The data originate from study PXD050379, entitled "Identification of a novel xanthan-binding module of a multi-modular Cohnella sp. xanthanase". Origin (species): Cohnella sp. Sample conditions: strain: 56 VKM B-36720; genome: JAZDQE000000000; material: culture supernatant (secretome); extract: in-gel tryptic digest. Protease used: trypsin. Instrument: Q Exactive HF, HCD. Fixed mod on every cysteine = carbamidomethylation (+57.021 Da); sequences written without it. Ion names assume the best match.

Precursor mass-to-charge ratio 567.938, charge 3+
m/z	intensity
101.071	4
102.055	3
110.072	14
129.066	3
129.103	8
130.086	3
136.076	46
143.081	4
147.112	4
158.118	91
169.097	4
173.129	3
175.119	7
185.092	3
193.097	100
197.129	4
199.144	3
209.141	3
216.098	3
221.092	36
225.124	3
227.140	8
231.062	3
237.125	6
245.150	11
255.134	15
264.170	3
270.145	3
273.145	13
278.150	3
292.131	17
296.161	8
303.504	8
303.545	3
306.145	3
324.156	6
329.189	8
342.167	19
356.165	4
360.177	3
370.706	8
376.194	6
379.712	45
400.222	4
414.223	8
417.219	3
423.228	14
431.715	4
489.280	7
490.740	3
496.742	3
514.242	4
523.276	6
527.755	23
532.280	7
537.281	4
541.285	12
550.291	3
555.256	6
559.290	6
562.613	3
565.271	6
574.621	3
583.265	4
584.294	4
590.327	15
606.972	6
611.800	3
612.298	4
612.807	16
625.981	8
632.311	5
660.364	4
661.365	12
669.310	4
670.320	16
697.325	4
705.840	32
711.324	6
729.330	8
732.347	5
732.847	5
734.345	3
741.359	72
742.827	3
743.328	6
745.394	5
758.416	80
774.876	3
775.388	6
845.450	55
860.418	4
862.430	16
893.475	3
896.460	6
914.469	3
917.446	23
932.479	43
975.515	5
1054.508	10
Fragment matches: 175.119 is y1, 417.219 is y3, 273.145 is y4^2+, 632.311 is y5, 745.394 is y6, 860.418 is y7, 917.446 is y8, 1054.508 is y9, 527.755 is y9^2+, 584.294 is y10^2+, 612.807 is y11^2+, 670.320 is y12^2+, 705.840 is y13^2+, 741.359 is y14^2+, 221.092 is b2, 292.131 is b3, 697.325 is y13-NH3^2+, 732.347 is y14-H2O^2+, 732.847 is y14-NH3^2+, 193.097 is a2, 306.145 is int. YAA, 101.071 is Imm-Q, 110.072 is Imm-H, 136.076 is Imm-Y
Suggested sequence: GYAADGLHGDLSQNQR
Reliability: near certain
Chemical formula: C70H108N24O26; Cleavages seen: 13 of 15; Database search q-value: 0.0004; Source protein: DEAD/DEAH box helicase (KB449_08100, A0ABT6TF54); Location: 265-280; Neutral mass: 1700.792 Da
Probably co-isolated: HVNYSQLSDDEIRK, charge 3, m/z 568.62; its peaks: 147.112 is y1, 514.242 is b4, 660.364 is y5, 729.330 is b6, 862.430 is y7, 975.515 is y8